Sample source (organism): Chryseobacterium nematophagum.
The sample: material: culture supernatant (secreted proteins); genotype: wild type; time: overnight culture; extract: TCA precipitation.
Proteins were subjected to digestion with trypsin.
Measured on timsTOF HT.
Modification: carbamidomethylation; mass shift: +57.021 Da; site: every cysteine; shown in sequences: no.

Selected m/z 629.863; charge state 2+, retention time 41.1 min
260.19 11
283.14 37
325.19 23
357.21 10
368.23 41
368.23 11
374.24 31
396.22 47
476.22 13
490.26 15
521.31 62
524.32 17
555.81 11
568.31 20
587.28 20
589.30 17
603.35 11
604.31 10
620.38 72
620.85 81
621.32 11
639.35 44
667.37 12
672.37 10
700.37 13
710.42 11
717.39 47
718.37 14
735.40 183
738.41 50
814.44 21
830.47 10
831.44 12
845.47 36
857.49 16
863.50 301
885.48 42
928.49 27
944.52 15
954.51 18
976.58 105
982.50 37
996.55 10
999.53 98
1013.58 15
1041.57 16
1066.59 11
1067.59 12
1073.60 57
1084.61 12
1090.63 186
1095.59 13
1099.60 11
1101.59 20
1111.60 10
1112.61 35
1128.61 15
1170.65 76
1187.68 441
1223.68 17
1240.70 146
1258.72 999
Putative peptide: APNIKDVFNLK (very strong)
Modifications: none
Chemical formula: C58H95N15O16
Monoisotopic mass: 1257.7081 Da
Explained intensity: 86%
Protein: Uncharacterized protein (D1632_13190, A0A3M7L745)
Position in protein: 332-342
Organism: Chryseobacterium nematophagum
Precursor neutral mass: 1257.711 Da
Order not fixed by the main ion series: none
Fragment matches: {"260.19": "y_2", "374.24": "y_3", "521.31": "y_4", "620.38": "y_5", "735.40": "y_6", "863.50": "y_7", "976.58": "y_8", "1090.63": "y_9", "1187.68": "y_10", "283.14": "b_3", "396.22": "b_4", "524.32": "b_5", "639.35": "b_6", "738.41": "b_7", "885.48": "b_8", "999.53": "b_9", "1112.61": "b_10", "357.21": "y_3-NH3", "603.35": "y_5-NH3", "717.39": "y_6-H2O", "718.37": "y_6-NH3", "1073.60": "y_9-NH3", "1170.65": "y_10-NH3", "982.50": "b_9-NH3", "1095.59": "b_10-NH3", "368.23": "a_4", "710.42": "a_7", "857.49": "a_8", "1084.61": "a_10", "620.85": "parent-H2O++", "1258.72": "parent", "325.19": "internal-PNI", "476.22": "internal-DVFN", "568.31": "internal-PNIKD", "667.37": "internal-PNIKDV"}